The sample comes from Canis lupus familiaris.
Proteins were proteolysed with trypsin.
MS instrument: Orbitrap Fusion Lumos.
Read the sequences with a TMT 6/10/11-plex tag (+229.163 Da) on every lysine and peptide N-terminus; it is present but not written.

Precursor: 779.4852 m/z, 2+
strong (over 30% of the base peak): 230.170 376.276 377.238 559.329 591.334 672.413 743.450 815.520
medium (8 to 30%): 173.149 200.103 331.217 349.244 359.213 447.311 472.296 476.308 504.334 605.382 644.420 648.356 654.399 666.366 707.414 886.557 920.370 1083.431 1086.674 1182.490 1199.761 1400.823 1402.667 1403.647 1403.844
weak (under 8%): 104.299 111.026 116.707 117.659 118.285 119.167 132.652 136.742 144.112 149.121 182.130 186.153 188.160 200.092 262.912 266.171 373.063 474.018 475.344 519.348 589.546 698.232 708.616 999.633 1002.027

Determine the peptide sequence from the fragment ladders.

The neutral mass is 1556.956 Da for the 2+ precursor at m/z 779.4852.

Reading from the C-terminal end, the y series starts at water plus a proton (19.018):
y1 376.276: +357.258 = K(+229.16)
y2 447.311: +71.035 = A
y3 504.334: +57.023 = G
y4 605.382: +101.048 = T
y6 815.520: +210.138 = perhaps L/I + P (order unknown)
y7 886.557: +71.037 = A
y8 999.633: +113.076 = L/I
y9 1086.674: +87.041 = S
y10 1199.761: +113.087 = L/I
Gap between the last y ion and the whole peptide (MH+): 358.20 = E with the terminal +229.16

b ladder (N-terminus first), start = proton (1.007):
b1 359.213: +358.206 = E with the terminal +229.16
b2 472.296: +113.083 = L/I
b3 559.329: +87.033 = S
b4 672.413: +113.084 = L/I
b5 743.450: +71.037 = A

So far the sequence reads ELSLA(210.138 Da)TGAK, with masses in place of the unread parts. L is written for L/I.

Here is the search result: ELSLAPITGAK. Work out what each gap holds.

PI weighs 210.137, for the gap of 210.138.
The whole peptide comes to 1556.954 Da, against 1556.956 measured.

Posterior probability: 0.99
Peak identities: 230.170: whole tag | 331.217: a1 | 359.213: b1 | 376.276: y1 | 447.311: y2 | 472.296: b2 | 504.334: y3 | 559.329: b3 | 605.382: y4 | 644.420: a4 | 654.399: b4-H2O | 672.413: b4 | 743.450: b5 | 815.520: y6 | 886.557: y7 | 999.633: y8 | 1086.674: y9 | 1199.761: y10